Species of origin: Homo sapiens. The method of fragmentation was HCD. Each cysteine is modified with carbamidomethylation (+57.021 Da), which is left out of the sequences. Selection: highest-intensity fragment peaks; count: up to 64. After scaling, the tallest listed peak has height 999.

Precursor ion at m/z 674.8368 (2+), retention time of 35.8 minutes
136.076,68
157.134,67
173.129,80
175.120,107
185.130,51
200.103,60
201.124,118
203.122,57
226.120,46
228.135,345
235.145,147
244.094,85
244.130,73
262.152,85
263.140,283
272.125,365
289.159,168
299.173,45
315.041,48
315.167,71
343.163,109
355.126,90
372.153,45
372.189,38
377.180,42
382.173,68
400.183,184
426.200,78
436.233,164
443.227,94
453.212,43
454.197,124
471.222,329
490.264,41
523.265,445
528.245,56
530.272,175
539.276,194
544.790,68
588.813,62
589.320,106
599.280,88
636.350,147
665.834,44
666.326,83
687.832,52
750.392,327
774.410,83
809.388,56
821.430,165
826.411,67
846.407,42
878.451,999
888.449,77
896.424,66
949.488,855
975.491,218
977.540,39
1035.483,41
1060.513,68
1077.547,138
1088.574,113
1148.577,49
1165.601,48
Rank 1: GDVQAGANLSFNR
Conf.: very high, 99%
Close rivals: -
Modifications: none
Formula: C56H89N19O20
Calculated mass: 1347.6531 Da
Mass error: +4.4 ppm
Intensity explained: 75%
Protein: Cytoplasmic dynein 1 intermediate chain 1 (DYNC1I1, O14576)
Location: 265-277
Organism: Homo sapiens
Measured neutral mass: 1347.659 Da
Residues the ladder does not order: G1-D2
Ion assignments: 175.120 -> y1+; 289.159 -> y2+; 436.233 -> y3+; 523.265 -> y4+; 636.350 -> y5+; 750.392 -> y6+; 821.430 -> y7+; 878.451 -> y8+; 949.488 -> y9+; 1077.547 -> y10+; 539.276 -> y10++; 588.813 -> y11++; 272.125 -> b3+; 400.183 -> b4+; 471.222 -> b5+; 528.245 -> b6+; 599.280 -> b7+; 826.411 -> b9+; 1060.513 -> b11+; 530.272 -> y10-H2O++; 382.173 -> b4-H2O+; 453.212 -> b5-H2O+; 454.197 -> b5-NH3+; 809.388 -> b9-NH3+; 244.130 -> a3+; 372.189 -> a4+; 443.227 -> a5+; 665.834 -> p-H2O++; 666.326 -> p-NH3++; 173.129 -> int LS-CO; 200.103 -> int QA; 201.124 -> int LS; 228.135 -> int VQ; 299.173 -> int VQA; 315.167 -> int NLS; 343.163 -> int DVQ